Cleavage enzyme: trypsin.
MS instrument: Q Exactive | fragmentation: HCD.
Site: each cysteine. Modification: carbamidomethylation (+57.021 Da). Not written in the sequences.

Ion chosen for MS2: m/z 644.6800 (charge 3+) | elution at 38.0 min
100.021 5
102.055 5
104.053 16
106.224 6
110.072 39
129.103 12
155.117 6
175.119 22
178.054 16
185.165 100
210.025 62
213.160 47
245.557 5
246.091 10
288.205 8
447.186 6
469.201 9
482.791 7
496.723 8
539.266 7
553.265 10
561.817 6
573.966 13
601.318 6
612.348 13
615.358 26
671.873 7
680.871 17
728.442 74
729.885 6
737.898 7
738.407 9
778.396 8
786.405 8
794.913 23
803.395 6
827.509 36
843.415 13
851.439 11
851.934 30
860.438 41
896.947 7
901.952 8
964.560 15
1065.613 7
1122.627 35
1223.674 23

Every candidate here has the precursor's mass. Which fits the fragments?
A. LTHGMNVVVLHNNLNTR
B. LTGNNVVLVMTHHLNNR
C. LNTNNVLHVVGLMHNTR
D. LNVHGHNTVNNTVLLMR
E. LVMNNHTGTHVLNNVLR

Which one? E, LVMNNHTGTHVLNNVLR. The matched b and y ions number 2 for A, 1 for B, 1 for C, 1 for D and 18 for E.

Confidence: 0.99
Peak identities: 185.165 (a2+); 728.442 (y6+); 213.160 (b2+); 860.438 (y15++); 110.072 (Imm-H); 827.509 (y7+); 1122.627 (y10+); 851.934 (y15-NH3++); 615.358 (y5+); 1223.674 (y11+); 794.913 (y14++); 175.119 (y1+); 680.871 (y12++); 104.053 (Imm-M); 964.560 (y8+); 573.966 (y15+++); 612.348 (y11++); 851.439 (y15-H2O++); 553.265 (b10++); 246.091 (int. MN); 786.405 (y14-NH3++); 288.205 (y2+); 671.873 (y12-H2O++); 737.898 (y13++); 1065.613 (y9+); 482.791 (y8++); 561.817 (y10++)